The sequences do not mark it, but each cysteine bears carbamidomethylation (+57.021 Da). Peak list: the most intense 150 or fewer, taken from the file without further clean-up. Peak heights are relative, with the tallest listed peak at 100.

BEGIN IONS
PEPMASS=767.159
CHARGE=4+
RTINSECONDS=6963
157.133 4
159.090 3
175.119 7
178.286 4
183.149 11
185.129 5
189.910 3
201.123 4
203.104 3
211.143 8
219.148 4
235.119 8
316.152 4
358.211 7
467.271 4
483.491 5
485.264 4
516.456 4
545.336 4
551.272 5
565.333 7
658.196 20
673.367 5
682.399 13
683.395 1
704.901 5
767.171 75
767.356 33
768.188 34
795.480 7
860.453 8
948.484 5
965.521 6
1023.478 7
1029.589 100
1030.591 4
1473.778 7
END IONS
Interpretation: ALGTFESPYGLPLFVESEVPHLHSILGR - strong
Modified residues: none | Formula: C143H217N35O40 | Theoretical neutral mass: 3064.6022 Da | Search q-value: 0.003 | Protein: Uncharacterized protein (g.26268, A0A1B6EI28) | Precursor neutral mass: 3064.607 Da | Cleavage: one end was not made by the enzyme
What each peak is: a(2) = 157.133 | y(1) = 175.119 | int LP-CO = 183.149 | b(2) = 185.129 | int SI = 201.123 | int LP = 211.143 | int PH = 235.119 | int VES = 316.152 | int PLF = 358.211 | int PHLH = 485.264 | y(5) = 545.336 | y(6) = 682.399 | y(7) = 795.480 | y(15)++ = 860.453 | y(17)++ = 965.521 | b(10) = 1023.478 | y(9) = 1029.589 | y(9) 13C = 1030.591 | y(13) = 1473.778

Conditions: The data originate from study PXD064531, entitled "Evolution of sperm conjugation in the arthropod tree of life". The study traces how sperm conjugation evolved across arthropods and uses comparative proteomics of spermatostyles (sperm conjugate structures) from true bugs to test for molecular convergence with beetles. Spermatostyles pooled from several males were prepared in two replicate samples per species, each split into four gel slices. Experimental condition: organism: Cuerna striata; material: spermatostyles (pooled from several males); extract: SDS-PAGE gel slice, in-gel tryptic digest; fraction: gel slice 4. The proteins underwent trypsin digestion. Data were collected on Orbitrap Fusion Lumos.